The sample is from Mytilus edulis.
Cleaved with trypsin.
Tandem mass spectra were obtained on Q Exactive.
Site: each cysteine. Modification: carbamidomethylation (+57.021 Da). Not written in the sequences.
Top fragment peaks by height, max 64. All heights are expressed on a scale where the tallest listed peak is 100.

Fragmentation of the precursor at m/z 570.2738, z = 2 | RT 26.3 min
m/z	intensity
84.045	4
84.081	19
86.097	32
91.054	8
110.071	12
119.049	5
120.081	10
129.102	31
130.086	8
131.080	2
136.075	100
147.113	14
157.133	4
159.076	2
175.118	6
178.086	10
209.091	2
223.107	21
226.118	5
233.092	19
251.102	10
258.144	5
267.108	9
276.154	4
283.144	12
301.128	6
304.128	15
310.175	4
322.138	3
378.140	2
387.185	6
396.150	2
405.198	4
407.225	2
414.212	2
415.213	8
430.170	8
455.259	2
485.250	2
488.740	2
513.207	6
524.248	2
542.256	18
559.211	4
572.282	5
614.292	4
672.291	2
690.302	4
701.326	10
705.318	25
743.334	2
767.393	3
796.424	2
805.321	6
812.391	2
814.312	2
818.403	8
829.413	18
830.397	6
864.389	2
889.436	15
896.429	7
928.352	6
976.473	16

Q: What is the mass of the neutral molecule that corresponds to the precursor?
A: The calculation (m/z − 1.00728) × 2 returns 1138.533 Da.

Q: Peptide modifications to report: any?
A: None to report.

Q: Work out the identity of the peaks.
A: [(147.113, "y1"), (276.154, "y2"), (405.198, "y3"), (542.256, "y4"), (705.318, "y5"), (818.403, "y6"), (889.436, "y7"), (976.473, "y8"), (488.740, "y8++"), (251.102, "b2"), (322.138, "b3"), (864.389, "b7"), (129.102, "y1-H2O"), (130.086, "y1-NH3"), (258.144, "y2-H2O"), (387.185, "y3-H2O"), (524.248, "y4-H2O"), (233.092, "b2-H2O"), (304.128, "b3-H2O"), (223.107, "a2"), (131.080, "internal SA-CO"), (159.076, "internal SA"), (267.108, "internal HE"), (301.128, "internal YH"), (378.140, "internal HEE-H2O"), (396.150, "internal HEE"), (414.212, "internal IYH"), (430.170, "internal YHE"), (485.250, "internal AIYH"), (559.211, "internal YHEE"), (84.045, "immonium E-H2O"), (84.081, "immonium K-NH3"), (86.097, "immonium L/I"), (110.071, "immonium H"), (136.075, "immonium Y")]

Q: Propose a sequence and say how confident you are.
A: YSAIYHEEK
Assignment confidence: confident